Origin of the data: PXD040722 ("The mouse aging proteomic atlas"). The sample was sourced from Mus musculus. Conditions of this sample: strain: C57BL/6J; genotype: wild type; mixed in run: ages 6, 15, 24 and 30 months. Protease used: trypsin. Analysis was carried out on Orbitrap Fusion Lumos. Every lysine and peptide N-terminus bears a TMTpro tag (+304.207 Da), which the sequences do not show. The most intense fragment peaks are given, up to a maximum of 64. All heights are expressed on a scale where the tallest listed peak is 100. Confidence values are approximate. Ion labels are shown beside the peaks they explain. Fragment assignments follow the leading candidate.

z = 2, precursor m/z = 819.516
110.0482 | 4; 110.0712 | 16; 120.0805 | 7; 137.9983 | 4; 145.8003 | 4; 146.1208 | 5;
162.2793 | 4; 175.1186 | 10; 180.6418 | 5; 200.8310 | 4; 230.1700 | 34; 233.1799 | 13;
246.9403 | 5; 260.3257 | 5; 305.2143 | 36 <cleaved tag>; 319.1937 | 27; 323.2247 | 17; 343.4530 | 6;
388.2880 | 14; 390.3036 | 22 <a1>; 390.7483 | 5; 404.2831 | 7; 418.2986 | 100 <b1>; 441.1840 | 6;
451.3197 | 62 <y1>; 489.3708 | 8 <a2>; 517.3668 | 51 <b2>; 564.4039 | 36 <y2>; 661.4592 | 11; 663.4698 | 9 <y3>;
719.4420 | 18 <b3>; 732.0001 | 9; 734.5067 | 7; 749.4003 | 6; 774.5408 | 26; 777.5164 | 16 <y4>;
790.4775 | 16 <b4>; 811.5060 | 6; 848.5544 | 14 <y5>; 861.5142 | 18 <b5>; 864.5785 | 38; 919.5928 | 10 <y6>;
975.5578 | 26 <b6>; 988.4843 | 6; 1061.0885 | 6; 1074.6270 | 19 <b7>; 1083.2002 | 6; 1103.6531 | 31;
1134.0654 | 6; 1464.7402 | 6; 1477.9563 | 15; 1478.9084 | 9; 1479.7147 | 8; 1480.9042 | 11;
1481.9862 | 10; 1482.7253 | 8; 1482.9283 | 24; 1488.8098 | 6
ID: LVW[+15.9949]AANVLK
How sure: fairly confident
Chemical formula: C65[13C]14H130N14[15N]4O18 | Calculated mass: 1637.0162 Da | Bonds covered: 8 of 8 | From protein: Nebulin (Neb, A0A571BF58) | Precursor neutral mass: 1637.017 Da | Residues the ladder does not order: none